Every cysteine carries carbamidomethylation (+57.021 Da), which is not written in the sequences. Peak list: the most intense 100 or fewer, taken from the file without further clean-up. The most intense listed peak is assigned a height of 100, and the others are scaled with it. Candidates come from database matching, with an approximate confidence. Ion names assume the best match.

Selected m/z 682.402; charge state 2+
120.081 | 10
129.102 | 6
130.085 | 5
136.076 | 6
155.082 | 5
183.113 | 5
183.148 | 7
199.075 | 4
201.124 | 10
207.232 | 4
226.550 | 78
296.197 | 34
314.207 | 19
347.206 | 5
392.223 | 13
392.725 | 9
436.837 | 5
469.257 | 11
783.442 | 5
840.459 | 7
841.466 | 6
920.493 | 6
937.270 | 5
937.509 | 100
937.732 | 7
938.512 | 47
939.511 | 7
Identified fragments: 347.206 y3; 783.442 y7; 392.223 y7++; 840.459 y8; 937.509 y9; 469.257 y9++; 201.124 b2; 314.207 b3; 920.493 y9-NH3; 183.113 b2-H2O; 296.197 b3-H2O; 155.082 PG internal; 392.725 y7++ iso1; 841.466 y8 iso1; 938.512 y9 iso1; 939.511 y9 iso2
Proposed peptide: LSIIPGPPIEATR (99%)
PTMs: none
Theoretical neutral mass: 1362.7871 Da
Matched intensity: 68%
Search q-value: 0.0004
From protein: Enhancer of mRNA-decapping protein 4 WD40 repeat region domain-containing protein (FOMPIDRAFT_1026825, S8ESN7)
Observed mass: 1362.789 Da

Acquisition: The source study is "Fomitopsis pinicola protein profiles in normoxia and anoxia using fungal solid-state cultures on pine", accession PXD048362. The sample material stems from Fomitopsis pinicola. Proteolytic enzyme: trypsin. What were the spectra measured on? Orbitrap Exploris 480.